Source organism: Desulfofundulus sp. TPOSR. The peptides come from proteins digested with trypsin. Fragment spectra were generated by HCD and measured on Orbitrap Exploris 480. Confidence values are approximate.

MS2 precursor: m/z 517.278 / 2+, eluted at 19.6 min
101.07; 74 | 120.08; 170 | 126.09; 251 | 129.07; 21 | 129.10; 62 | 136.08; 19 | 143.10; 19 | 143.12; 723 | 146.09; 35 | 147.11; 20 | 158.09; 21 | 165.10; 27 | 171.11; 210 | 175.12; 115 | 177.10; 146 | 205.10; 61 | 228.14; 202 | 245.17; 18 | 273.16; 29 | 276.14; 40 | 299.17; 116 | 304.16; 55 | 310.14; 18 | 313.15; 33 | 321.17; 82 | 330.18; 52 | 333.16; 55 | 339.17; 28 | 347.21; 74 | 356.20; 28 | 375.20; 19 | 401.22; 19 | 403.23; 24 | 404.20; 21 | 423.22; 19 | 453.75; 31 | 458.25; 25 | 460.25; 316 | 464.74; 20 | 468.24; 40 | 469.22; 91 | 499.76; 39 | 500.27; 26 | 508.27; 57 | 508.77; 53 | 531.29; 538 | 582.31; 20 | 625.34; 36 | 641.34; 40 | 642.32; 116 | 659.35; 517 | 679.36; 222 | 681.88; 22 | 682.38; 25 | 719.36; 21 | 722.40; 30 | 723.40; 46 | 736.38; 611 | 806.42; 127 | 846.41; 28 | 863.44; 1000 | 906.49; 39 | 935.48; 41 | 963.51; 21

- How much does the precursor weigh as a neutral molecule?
  1032.541 Da. Working: subtract the proton mass 1.00728 from the m/z, then multiply by 2.

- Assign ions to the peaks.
  175.12,y1 +R
304.16,y2 +E
403.23,y3 +V
460.25,y4 +G
531.29,y5 +A
659.35,y6 +Q
330.18,y6++
806.42,y7 +F
863.44,y8 +G
171.11,b2 +GI
228.14,b3 +G
375.20,b4 +F
158.09,y1-NH3
641.34,y6-H2O
642.32,y6-NH3
321.17,y6-H2O++
846.41,y8-NH3
423.22,y8-H2O++
143.12,a2
347.21,a4
508.27,parent-H2O++
129.07,int(AG)
177.10,int(GF-CO)
205.10,int(GF)
276.14,int(FQ)
333.16,int(GFQ)
356.20,int(QAGV)
404.20,int(GFQA)
101.07,immonium Q
120.08,immonium F

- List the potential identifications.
    GIGFQAGVER (confidence 0.99)

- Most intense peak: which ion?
  The ion observed at m/z 863.44 is y8. It represents the last 8 residues (GFQAGVER), charge 1+.